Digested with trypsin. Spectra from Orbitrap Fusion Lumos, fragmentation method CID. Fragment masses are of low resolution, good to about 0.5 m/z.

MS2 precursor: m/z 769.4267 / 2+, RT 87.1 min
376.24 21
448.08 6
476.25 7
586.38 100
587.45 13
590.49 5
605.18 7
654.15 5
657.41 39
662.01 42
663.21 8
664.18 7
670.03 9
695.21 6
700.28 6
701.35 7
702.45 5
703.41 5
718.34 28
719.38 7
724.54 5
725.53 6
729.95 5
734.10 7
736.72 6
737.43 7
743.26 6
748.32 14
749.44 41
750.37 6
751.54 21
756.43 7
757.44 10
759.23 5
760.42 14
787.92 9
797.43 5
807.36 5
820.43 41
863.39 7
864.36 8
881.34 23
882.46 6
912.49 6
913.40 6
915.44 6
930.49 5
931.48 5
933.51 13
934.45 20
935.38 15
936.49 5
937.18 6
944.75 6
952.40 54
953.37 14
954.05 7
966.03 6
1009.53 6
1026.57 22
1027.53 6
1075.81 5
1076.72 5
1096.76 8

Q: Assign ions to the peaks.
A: 376.24 (y1); 586.38 (y3); 657.41 (y4); 820.43 (y5); 933.51 (y6); 662.01 (y9++); 605.18 (b5); 718.34 (b6); 881.34 (b7); 952.40 (b8); 700.28 (b6-H2O); 701.35 (b6-NH3); 863.39 (b7-H2O); 864.36 (b7-NH3); 934.45 (b8-H2O); 760.42 (parent-H2O++); 587.45 (y3 M+1); 719.38 (b6 M+1); 882.46 (b7 M+1); 953.37 (b8 M+1)

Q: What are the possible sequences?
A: TNPEYIYAPLK[+229.1629]
Estimated confidence: 99%
Alternative assignments: -

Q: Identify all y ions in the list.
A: y1, y3, y4, y5, y6 and y9.

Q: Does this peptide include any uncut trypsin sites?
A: No missed cleavages.

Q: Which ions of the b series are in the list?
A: b5, b6, b7 and b8.